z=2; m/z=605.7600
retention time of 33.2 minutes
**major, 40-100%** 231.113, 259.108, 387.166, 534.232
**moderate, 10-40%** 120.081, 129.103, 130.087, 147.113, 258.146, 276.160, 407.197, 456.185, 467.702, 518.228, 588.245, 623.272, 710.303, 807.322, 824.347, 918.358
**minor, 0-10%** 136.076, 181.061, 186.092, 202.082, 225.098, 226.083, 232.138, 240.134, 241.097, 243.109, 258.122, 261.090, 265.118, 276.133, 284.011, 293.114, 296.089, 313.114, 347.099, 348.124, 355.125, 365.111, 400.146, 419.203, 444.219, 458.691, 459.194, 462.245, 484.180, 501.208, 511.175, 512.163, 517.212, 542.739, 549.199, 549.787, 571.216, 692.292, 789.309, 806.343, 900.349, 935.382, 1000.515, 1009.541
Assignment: [Gln->pyro-Glu]-QFQNSSEMEK
Estimated confidence: 90%
Monoisotopic mass: 1209.4972 Da
Matched intensity: 72%
Source protein: C-type lectin domain family 12 member A (CLEC12A, Q5QGZ9)
Protein's organism: Homo sapiens
Order not shown by the fragments: Q1-F2, S6-E7
What each peak is: y1 (147.113); y2 (276.160); y3 (407.197); y5 (623.272); y6 (710.303); y7 (824.347); b2 (259.108); b3 (387.166); b4 (501.208); b5 (588.245); y1-H2O (129.103); y1-NH3 (130.087); y2-H2O (258.146); y4-H2O (518.228); y6-H2O (692.292); y7-H2O (806.343); y7-NH3 (807.322); y8-NH3 (935.382); y8-H2O++ (467.702); b2-H2O (241.097); b4-NH3 (484.180); b5-NH3 (571.216); a2 (231.113); internal NS (202.082); internal QN (243.109); internal EM (261.090); internal FQ (276.133); internal SEM (348.124); imm F (120.081)

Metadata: The analysed material came from Homo sapiens. The spectra were recorded with HCD fragmentation.